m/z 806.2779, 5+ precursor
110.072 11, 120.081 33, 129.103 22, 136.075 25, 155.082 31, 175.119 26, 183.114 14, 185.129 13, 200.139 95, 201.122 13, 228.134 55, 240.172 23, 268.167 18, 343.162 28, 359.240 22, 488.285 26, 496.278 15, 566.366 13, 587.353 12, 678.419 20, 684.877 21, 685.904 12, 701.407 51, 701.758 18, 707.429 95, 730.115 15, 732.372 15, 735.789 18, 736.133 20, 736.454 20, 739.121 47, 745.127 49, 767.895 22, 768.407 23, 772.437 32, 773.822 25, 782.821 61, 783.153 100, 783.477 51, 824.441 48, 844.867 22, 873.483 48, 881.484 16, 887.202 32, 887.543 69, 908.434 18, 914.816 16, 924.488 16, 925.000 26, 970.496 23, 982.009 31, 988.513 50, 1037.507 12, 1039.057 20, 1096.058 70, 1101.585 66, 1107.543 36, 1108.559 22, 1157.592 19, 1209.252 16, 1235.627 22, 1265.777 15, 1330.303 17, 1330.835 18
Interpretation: ALPPLRLPRLLLLDLSHNSLLALEPGILDTANVEALR
Assignment confidence: highly likely
Could also be: none
Mods: none; Theoretical neutral mass: 4026.3358 Da; Precursor mass error: +4.3 ppm; Share of listed intensity explained: 48%; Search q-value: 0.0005; Protein: Vasorin (VASN, Q6EMK4); Order not shown by the fragments: A1-L2, P3-N18, P25-I27, A35-L36
Peak annotations:
110.072  H immonium
175.119  y1
185.129  b2
268.167  internal-PGI
343.162  internal-NVE
359.240  y3
488.285  y4
496.278  internal-PGILD
587.353  y5
678.419  b18+++
684.877  y13++
701.407  y6
707.429  b19+++
745.127  b20+++
772.437  y7
782.821  b21+++
783.153  b21+++ M+1
873.483  y8
887.202  b24+++
887.543  b24+++ M+1
970.496  y9-H2O
988.513  y9
1101.585  y10
1209.252  b22++
1265.777  b23++
1330.303  b24++

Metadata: The sample was prepared from Homo sapiens. Conditions of this sample: material: urine; method: Orbitrap Exploris 480, FAIMS 3 compensation voltages, 180 min gradient. Enzyme used for proteolysis: trypsin. Fragmented by HCD.